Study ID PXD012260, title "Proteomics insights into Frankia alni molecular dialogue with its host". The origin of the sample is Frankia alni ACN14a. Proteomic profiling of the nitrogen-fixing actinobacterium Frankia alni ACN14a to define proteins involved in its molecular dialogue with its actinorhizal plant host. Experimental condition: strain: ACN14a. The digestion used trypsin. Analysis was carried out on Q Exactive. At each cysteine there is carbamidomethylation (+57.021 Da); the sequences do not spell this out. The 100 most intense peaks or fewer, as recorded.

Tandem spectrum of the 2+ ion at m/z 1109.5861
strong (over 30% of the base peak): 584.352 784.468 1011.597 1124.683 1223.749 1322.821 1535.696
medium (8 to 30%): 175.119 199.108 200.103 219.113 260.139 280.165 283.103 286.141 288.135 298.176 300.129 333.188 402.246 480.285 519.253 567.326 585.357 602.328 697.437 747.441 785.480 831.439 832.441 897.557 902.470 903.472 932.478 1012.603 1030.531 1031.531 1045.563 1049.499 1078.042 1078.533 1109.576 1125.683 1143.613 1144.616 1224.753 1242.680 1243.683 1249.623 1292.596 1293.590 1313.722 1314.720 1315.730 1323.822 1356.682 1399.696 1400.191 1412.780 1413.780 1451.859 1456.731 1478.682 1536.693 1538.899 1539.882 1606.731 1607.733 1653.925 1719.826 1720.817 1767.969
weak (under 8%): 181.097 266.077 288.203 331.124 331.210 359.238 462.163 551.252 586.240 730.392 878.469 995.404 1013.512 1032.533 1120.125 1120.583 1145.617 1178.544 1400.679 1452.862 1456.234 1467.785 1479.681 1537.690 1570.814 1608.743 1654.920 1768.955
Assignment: FAMTNDSEVVLNLSLPQALR - 99%
PTMs: none
Molecular formula: C97H160N26O31S
Precursor mass error: +5.1 ppm
Explained intensity: 46%
Backbone bonds with an ion: 16 of 19
Species: Frankia alni
Precursor neutral mass: 2217.158 Da
Fragment ions:
y1	175.119
int(QA)	200.103
b2	219.113
int(SLP-H2O)	280.165
y2	288.203
int(SLP)	298.176
int(TND)	331.124
y3	359.238
int(MTND)	462.163
y5-NH3	567.326
y5	584.352
y5 isotope	585.357
y6	697.437
y7	784.468
y8	897.557
b9	995.404
y9	1011.597
y9 isotope	1012.603
parent^2+	1109.576
y10	1124.683
y10 isotope	1125.683
y11	1223.749
y11 isotope	1224.753
y12	1322.821
y12 isotope	1323.822
y13	1451.859
y13 isotope	1452.862
y14	1538.899
y15	1653.925
y15 isotope	1654.920
y16	1767.969